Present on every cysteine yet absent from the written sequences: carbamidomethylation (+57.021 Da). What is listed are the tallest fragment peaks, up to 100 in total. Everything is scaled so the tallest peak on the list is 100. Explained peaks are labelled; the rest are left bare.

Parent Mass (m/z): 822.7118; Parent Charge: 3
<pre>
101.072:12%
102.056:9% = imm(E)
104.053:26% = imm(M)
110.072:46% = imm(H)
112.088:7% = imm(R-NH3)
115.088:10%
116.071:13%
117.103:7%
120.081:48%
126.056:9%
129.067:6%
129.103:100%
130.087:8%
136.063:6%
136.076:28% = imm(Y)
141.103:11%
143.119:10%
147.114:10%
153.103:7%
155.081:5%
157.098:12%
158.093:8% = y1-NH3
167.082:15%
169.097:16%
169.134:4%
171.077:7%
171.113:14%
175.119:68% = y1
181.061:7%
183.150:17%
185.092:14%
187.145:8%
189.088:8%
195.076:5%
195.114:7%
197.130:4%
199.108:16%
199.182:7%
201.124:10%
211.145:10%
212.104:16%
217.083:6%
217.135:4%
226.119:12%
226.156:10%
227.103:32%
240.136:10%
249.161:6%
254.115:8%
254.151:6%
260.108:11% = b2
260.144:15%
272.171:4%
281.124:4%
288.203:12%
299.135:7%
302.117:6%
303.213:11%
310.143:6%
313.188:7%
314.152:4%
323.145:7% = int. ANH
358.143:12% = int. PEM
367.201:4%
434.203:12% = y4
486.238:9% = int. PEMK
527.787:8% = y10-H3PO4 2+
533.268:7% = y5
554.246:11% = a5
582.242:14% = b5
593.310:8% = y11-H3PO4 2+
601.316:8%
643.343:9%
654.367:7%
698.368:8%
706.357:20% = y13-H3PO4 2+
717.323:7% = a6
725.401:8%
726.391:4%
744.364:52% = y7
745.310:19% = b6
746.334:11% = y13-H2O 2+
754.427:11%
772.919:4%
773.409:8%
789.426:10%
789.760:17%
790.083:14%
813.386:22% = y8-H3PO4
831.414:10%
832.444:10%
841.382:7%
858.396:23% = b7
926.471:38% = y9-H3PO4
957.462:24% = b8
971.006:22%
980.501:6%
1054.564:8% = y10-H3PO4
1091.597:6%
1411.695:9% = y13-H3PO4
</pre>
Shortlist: {"VCANHYIVPEMKLS(ph)PNVGSDR": 0.99}
Modifications: phosphorylation on S14 | Molecular formula: C102H165N30O35PS2 | Cleavages seen: 9 of 20 | Neutral mass: 2465.114 Da | Order taken from the database: V1-C2, A3-H5, P9-S14, P15-N16, G18-D20

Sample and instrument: The biological material was derived from Neurospora crassa. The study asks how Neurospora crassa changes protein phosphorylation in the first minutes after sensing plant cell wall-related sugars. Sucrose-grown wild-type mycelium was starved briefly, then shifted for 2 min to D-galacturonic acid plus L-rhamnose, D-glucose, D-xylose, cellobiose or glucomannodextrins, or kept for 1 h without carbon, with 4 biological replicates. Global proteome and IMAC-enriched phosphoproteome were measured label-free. Sample conditions: strain: FGSC 2489; genotype: wild type; medium: Vogel's salts, pre-grown on 2% sucrose; treatment: D-galacturonic acid + L-rhamnose; dose: 1 mM each; time: 2 minute; extract: IMAC phosphopeptide enrichment. Instrument | Q Exactive.